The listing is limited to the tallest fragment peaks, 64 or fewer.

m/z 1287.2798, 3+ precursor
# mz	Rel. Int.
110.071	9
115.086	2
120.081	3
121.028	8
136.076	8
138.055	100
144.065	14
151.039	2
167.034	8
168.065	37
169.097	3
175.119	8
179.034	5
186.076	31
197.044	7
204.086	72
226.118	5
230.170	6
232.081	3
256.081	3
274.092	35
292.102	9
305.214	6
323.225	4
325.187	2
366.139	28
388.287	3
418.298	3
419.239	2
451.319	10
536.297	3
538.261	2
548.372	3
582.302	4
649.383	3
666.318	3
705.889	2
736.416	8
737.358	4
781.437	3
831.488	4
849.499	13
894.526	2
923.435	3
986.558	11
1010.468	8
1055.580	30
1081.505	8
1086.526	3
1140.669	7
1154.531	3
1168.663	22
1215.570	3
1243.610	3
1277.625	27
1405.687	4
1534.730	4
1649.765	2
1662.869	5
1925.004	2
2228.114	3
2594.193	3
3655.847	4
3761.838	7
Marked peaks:
y1 +R	175.119
y3++ +FE	226.118
y4 +S	538.261
y5 +Q	666.318
y6 +A	737.358
y7 +W	923.435
y8 +S	1010.468
y9 +A	1081.505
y11 +PV	1277.625
y12 +Q	1405.687
y13 +E	1534.730
y14 +D	1649.765
y24	2594.193
b3 +[TMTpro]-GSS	536.297
b4 +L	649.383
b5 +S	736.416
b6 +I	849.499
b7 +H	986.558
b6-H2O	831.488
b8-H3PO4	1055.580
b9-H3PO4	1168.663
b17-H3PO4	1925.004
b20-H3PO4	2228.114
int QPV	325.187
imm H	110.071
imm F	120.081
whole tag	305.214
Top hit: [TMTpro]-GSSLSIHS[Phospho]LPSGPSSPFSTDEQPVASWAQSFER (75%); [TMTpro]-GSSLSIHSLPSGPSS[Phospho]PFSTDEQPVASWAQSFER (10%)
From protein: Regulator of G-protein signaling 14 (Rgs14, O08773) | Position in protein: 38-70

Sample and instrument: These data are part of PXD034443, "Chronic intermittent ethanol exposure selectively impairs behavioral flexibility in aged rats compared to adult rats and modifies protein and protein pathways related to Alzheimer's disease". Taxon: Rattus norvegicus. Young adult (8 weeks) and aged (70 weeks) rats received ethanol or water by gavage every other day ten times, then were tested for spatial memory and behavioral flexibility. Hippocampal proteomes and phosphoproteomes were compared between ethanol- and water-treated rats within each age group using TMTpro multiplexing, with one plex per age group fractionated into many runs. Experimental condition: material: hippocampus; time: aged (70 weeks old at start); extract: phosphopeptide enrichment; tmt mix: ethanol gavage and water gavage rats; fraction: 4. Protein digestion was performed with trypsin. Data acquired on Q Exactive HF.